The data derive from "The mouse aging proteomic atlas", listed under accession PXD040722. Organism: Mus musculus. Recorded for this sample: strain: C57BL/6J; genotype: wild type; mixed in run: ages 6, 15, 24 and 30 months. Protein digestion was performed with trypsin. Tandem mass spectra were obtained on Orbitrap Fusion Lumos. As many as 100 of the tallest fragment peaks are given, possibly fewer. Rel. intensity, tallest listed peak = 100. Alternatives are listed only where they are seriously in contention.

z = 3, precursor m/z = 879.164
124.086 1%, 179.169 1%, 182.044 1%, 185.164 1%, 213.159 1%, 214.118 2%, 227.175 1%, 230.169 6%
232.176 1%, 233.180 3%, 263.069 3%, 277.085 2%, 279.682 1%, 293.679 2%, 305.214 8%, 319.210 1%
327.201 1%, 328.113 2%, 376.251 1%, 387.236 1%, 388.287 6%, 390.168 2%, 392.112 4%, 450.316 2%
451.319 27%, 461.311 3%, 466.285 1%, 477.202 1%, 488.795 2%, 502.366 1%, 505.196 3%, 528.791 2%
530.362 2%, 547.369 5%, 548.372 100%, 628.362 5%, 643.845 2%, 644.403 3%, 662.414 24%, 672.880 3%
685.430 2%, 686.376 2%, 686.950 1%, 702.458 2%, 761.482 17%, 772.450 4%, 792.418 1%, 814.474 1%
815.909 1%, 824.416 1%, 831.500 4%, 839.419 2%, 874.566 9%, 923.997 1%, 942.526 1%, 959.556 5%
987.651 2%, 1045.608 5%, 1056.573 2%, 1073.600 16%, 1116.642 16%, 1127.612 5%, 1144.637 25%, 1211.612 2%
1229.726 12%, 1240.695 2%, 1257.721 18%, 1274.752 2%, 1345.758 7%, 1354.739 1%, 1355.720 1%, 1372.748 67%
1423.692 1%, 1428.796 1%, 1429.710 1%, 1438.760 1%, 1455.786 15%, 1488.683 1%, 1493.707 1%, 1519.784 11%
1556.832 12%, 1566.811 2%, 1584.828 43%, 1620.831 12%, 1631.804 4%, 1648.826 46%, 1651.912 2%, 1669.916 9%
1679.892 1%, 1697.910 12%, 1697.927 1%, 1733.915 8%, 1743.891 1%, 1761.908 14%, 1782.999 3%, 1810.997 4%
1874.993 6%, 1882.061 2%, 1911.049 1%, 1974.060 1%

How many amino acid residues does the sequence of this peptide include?
Residues: 17.

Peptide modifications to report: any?
Modified: yes (a TMTpro tag on the N-terminus, oxidation on M10 and a TMTpro tag on K17).

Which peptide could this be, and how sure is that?
(tmtpro)-RLQEQNAIDM(ox)EIIVNPK(tmtpro) 99%

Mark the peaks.
* 185.164 = IV-CO internal
* 213.159 = IV internal
* 214.118 = VN internal
* 227.175 = II internal
* 263.069 = DM(ox) internal
* 277.085 = M(ox)E internal
* 305.214 = cleaved tag
* 327.201 = IVN internal
* 390.168 = M(ox)EI internal
* 392.112 = DM(ox)E internal
* 451.319 = y1
* 461.311 = b1
* 505.196 = IDM(ox)E internal
* 528.791 = b6-NH3++
* 530.362 = y2-H2O
* 548.372 = y2
* 644.403 = y3-H2O
* 662.414 = y3
* 685.430 = b3-NH3
* 702.458 = b3
* 761.482 = y4
* 814.474 = b4-NH3
* 815.909 = b11-H2O++
* 831.500 = b4
* 874.566 = y5
* 942.526 = b5-NH3
* 959.556 = b5
* 987.651 = y6
* 1045.608 = a6
* 1056.573 = b6-NH3
* 1073.600 = b6
* 1116.642 = a7
* 1127.612 = b7-NH3
* 1144.637 = b7
* 1229.726 = a8
* 1240.695 = b8-NH3
* 1257.721 = b8
* 1354.739 = b9-H2O
* 1355.720 = b9-NH3
* 1372.748 = b9
* 1455.786 = b10-CH4SO
* 1519.784 = b10
* 1584.828 = b11-CH4SO
* 1620.831 = a11
* 1631.804 = b11-NH3
* 1648.826 = b11
* 1697.910 = b12-CH4SO
* 1733.915 = a12
* 1743.891 = b12-H2O
* 1761.908 = b12
* 1810.997 = b13-CH4SO
* 1874.993 = b13
* 1974.060 = b14